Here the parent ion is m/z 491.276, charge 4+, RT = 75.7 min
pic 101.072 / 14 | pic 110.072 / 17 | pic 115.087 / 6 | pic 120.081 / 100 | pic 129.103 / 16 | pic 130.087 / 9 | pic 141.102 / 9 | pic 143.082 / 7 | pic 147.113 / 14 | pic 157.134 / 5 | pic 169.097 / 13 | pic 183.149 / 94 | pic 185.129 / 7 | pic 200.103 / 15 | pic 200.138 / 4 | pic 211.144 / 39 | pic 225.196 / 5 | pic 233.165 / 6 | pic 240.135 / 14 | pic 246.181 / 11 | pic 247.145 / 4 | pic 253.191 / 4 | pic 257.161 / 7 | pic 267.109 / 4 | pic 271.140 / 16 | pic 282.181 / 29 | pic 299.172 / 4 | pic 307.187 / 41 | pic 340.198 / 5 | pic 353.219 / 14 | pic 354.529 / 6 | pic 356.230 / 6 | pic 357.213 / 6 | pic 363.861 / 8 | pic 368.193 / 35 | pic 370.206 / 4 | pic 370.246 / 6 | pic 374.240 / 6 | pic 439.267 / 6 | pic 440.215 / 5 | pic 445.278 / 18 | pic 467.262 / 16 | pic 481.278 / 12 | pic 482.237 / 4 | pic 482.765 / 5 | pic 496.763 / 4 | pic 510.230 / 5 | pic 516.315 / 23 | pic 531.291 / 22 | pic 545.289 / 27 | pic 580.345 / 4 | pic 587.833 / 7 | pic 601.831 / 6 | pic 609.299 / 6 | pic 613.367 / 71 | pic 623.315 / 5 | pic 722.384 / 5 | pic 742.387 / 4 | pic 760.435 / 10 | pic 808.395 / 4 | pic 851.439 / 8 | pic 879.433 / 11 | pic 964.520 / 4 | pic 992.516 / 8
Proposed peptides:
#1 PIAAQVDKEHLFPAAQVK: 99%
Mods: none
Formula: C90H144N24O25
Calculated monoisotopic mass: 1961.0734 Da
Matched intensity: 83%
Backbone bonds with an ion: 13 of 17
Taxon: Homo sapiens
Neutral mass: 1961.075 Da
Assigned peaks: imm. Q = 101.072, imm. H = 110.072, internal AA-28 = 115.087, imm. F = 120.081, y1-18 = 129.103, y1-17 = 130.087, internal PA-28 = 141.102, internal AA = 143.082, y1 = 147.113, internal IA-28 = 157.134, internal PA = 169.097, a2 = 183.149, internal IA = 185.129, internal AQ = 200.103, b2 = 211.144, internal PAA = 240.135, y2 = 246.181, internal EH = 267.109, internal AAQ = 271.140, b3 = 282.181, internal AQV = 299.172, y6^2+ = 307.187, b4 = 353.219, y3-18 = 356.230, y3-17 = 357.213, b10^3+ = 363.861, internal PAAQ = 368.193, internal AAQV = 370.206, y3 = 374.240, y4 = 445.278, internal PAAQV = 467.262, b5 = 481.278, internal DKEH = 510.230, y5 = 516.315, b10^2+ = 545.289, b6 = 580.345, b11^2+ = 601.831, y6 = 613.367, y7 = 760.435

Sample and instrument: Taxonomy: Homo sapiens. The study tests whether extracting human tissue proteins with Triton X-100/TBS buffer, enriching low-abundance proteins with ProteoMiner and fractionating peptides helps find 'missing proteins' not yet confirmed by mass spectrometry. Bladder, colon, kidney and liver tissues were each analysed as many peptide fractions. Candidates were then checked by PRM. Sample conditions: material: liver tissue; method: LC-MS/MS, Q Exactive HF. Method used for fragmentation: HCD.